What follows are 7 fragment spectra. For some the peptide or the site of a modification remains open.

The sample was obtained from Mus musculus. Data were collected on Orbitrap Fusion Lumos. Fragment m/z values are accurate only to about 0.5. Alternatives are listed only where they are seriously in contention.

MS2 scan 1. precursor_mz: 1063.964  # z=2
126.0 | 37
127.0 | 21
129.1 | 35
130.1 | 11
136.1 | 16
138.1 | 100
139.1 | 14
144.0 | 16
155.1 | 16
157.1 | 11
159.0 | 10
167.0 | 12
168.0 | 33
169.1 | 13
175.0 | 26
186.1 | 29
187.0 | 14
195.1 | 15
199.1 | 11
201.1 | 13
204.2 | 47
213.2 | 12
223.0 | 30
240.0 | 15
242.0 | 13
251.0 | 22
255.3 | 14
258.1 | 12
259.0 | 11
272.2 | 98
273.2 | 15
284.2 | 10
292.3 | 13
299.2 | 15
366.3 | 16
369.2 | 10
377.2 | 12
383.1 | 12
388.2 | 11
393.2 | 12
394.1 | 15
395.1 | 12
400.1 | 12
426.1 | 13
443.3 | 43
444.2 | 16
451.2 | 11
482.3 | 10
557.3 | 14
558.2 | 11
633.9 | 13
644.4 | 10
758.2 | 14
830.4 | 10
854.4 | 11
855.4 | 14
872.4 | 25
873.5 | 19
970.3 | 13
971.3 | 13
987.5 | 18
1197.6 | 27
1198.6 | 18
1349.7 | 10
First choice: unidentified

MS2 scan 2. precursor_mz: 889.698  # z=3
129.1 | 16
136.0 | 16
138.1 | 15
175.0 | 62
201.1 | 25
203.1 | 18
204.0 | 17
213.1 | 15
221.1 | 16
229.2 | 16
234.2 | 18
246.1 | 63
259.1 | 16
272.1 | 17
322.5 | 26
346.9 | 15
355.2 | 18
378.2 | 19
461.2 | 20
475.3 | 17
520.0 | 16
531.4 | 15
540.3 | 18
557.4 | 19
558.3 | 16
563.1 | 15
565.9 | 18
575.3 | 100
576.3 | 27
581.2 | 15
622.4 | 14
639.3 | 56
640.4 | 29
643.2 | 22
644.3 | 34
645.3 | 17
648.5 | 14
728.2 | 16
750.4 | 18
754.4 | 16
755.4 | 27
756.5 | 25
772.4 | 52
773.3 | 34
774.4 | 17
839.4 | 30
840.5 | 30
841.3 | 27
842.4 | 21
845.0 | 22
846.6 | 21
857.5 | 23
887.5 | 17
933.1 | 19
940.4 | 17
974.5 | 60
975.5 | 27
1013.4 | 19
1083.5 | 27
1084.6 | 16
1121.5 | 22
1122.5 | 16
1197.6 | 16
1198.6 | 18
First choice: MNFQAIHSESSDTFSDQS(ph)PTMAR
ID confidence: fairly confident
Other possibilities: none
Residues whose order the peaks leave open: M1-S18, P19-A22
Marked peaks: y_1 at 175.0 | y_2-NH3 or b_2-NH3 at 229.2 | y_2 or b_2 at 246.1 | y_5 at 575.3 | y_5 iso1 at 576.3 | y_6-H3PO4 at 644.3 | y_6-H3PO4 iso1 at 645.3 | y_7-H3PO4 at 772.4 | y_8-H3PO4 at 887.5 | y_17-H3PO4^2+ at 933.1 | y_9-H3PO4 at 974.5 | y_9-H3PO4 iso1 at 975.5 | y_10-H3PO4 at 1121.5 | y_10-H3PO4 iso1 at 1122.5

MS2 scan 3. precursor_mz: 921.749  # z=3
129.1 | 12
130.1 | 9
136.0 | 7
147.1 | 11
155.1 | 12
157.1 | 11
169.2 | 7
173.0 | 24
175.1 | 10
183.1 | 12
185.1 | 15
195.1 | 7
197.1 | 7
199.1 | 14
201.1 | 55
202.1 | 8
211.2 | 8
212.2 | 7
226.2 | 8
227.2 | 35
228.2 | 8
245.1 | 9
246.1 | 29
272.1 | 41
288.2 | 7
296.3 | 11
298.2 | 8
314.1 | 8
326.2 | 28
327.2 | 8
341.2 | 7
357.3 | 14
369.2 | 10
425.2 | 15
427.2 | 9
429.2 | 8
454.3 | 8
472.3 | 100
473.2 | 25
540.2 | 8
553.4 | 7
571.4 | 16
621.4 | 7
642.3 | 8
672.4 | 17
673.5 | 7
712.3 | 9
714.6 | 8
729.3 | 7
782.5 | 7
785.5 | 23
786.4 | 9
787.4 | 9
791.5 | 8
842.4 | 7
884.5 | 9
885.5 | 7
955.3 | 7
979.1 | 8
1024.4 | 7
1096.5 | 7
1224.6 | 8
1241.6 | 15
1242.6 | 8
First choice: unassigned

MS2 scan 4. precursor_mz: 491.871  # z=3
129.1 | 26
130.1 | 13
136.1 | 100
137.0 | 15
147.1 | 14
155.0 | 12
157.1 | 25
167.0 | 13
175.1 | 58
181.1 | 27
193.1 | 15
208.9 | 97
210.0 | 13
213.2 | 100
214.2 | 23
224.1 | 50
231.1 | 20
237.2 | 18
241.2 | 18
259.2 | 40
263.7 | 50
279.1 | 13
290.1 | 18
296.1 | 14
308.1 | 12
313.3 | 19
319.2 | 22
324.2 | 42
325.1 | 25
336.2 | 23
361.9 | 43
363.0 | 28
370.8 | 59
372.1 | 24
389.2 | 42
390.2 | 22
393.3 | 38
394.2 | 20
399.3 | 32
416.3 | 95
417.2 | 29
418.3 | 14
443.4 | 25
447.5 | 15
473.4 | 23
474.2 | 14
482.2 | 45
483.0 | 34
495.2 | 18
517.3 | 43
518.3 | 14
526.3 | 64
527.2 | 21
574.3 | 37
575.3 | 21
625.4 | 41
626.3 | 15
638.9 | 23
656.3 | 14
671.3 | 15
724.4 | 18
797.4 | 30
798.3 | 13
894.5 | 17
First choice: SGYSSPGS(ph)PGTPGSR
ID confidence: tentative
Other possibilities: SGYSS(ph)PGSPGTPGSR (doubtful); SGYS(ph)SPGSPGTPGSR (doubtful)
Marked peaks, taking the likeliest candidate: immonium Y at 136.1 | y_1-H2O at 157.1 | y_1 at 175.1 | y_5^2+ at 259.2 | b_3-H2O or b_6^2+ at 290.1 | b_3 at 308.1 | y_3 at 319.2 | y_7^2+ at 336.2 | y_8-H3PO4^2+ at 370.8 | b_8-H2O^2+ at 393.3 | y_9-H3PO4^2+ at 399.3 | y_4 at 416.3 | y_4 iso1 at 417.2 | b_5 at 482.2 | y_5 at 517.3 | y_5 iso1 at 518.3 | y_6 at 574.3 | y_7 at 671.3 | y_9-H3PO4 at 797.4 | y_9-H3PO4 iso1 at 798.3

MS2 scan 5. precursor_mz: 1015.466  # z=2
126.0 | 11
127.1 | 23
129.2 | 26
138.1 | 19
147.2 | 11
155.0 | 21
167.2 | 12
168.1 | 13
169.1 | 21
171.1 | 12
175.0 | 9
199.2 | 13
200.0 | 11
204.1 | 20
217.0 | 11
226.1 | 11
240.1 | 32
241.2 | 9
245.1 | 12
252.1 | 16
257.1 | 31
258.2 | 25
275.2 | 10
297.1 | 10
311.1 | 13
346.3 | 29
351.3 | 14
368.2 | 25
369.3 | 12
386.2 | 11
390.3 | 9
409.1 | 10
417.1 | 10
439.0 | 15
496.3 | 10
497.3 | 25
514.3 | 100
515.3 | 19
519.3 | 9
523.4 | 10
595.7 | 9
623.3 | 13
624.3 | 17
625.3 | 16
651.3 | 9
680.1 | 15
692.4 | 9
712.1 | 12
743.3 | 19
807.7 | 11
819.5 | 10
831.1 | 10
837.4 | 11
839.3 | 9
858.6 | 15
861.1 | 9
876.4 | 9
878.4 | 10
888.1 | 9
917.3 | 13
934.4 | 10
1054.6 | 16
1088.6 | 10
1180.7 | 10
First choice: TPGPPSSQGS(ph)PVDTQPAAQK
ID confidence: fairly confident
Other possibilities: TPGPPSS(ph)QGSPVDTQPAAQK (doubtful); TPGPPS(ph)SQGSPVDTQPAAQK (doubtful)
Residues whose order the peaks leave open: T1-P2, P4-S7, Q8-S10, P11-V12, T14-Q15, P16-A17
Marked peaks, taking the likeliest candidate: y_1-H2O at 129.2 | y_1 at 147.2 | a_2 at 171.1 | b_2 at 199.2 | y_2-H2O at 257.1 | y_2 at 275.2 | y_3 at 346.3 | y_5-H2O at 496.3 | y_5-NH3 at 497.3 | y_5 at 514.3 | y_5 iso1 at 515.3 | b_6-H2O at 519.3 | b_7 at 624.3 | y_7 at 743.3 | y_8 at 858.6 | b_10-H3PO4 at 878.4 | y_17^2+ at 888.1 | y_10 at 1054.6 | y_12-H3PO4 at 1180.7

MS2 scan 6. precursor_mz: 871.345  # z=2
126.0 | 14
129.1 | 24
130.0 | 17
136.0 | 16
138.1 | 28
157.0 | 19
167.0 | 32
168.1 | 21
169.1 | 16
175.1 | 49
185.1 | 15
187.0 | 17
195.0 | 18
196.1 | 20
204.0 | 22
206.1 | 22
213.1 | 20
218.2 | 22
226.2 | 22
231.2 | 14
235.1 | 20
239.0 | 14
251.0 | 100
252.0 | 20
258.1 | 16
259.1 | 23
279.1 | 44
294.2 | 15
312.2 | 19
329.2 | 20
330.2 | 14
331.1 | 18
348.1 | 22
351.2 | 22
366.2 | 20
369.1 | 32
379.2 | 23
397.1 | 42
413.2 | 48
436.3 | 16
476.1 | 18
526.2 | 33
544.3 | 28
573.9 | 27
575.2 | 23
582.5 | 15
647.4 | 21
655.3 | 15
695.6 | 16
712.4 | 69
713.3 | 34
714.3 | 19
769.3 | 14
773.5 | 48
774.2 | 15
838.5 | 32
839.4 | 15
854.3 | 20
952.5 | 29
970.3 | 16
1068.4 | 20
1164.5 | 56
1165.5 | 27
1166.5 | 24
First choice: MFSNPDNGS(ph)PAMTHR
ID confidence: confident
Other possibilities: none
Residues whose order the peaks leave open: M1-F2, N4-P5, N7-S9, P10-A11
Marked peaks: y_1-H2O at 157.0 | y_1 at 175.1 | a_2 at 251.0 | b_2 at 279.1 | y_2-H2O at 294.2 | y_2 at 312.2 | b_3-H2O at 348.1 | b_3 at 366.2 | y_3 at 413.2 | y_9^2+ at 526.2 | y_4 at 544.3 | y_6 at 712.4 | y_6 iso1 at 713.3 | y_8-H3PO4 at 838.5 | y_8-H3PO4 iso1 at 839.4 | y_9-H3PO4 at 952.5 | y_11-H3PO4 at 1164.5 | y_10 at 1165.5 | y_10 iso1 at 1166.5

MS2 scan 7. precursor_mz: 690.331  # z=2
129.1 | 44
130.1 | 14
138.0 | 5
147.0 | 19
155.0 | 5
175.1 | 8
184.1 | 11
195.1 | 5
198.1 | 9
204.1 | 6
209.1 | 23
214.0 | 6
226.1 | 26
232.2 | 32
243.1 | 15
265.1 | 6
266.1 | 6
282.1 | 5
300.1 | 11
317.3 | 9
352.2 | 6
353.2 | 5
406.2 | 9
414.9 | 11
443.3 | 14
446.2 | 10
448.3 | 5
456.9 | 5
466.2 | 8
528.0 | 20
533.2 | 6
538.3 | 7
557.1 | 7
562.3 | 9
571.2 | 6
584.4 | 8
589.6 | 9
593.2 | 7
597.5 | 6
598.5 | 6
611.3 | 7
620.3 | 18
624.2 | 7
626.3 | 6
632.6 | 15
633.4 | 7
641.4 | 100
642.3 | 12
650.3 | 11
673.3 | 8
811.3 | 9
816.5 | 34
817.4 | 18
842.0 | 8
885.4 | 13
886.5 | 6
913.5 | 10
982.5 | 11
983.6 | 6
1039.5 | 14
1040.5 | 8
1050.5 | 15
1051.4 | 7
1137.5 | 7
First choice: NKGPS(ph)PVSSEGIK
ID confidence: confident
Other possibilities: none
Residues whose order the peaks leave open: N1-K2, P4-S5, P6-V7, G11-I12
Marked peaks: y_1-H2O at 129.1 | y_1 at 147.0 | b_2-NH3 at 226.1 | b_2 at 243.1 | b_3 at 300.1 | y_3 at 317.3 | y_9-H3PO4^2+ at 443.3 | y_4 at 446.2 | b_5-H3PO4 at 466.2 | y_5 at 533.2 | y_12-H3PO4^2+ at 584.4 | y_6 at 620.3 | y_12-H2O^2+ at 624.2 | precursor-H3PO4^2+ at 641.4 | y_8 at 816.5 | y_8 iso1 at 817.4 | y_9-H3PO4 at 885.4 | y_9-H3PO4 iso1 at 886.5 | y_10-H3PO4 at 982.5 | y_10-H3PO4 iso1 at 983.6 | y_11-H3PO4 at 1039.5 | y_11-H3PO4 iso1 at 1040.5 | y_11 at 1137.5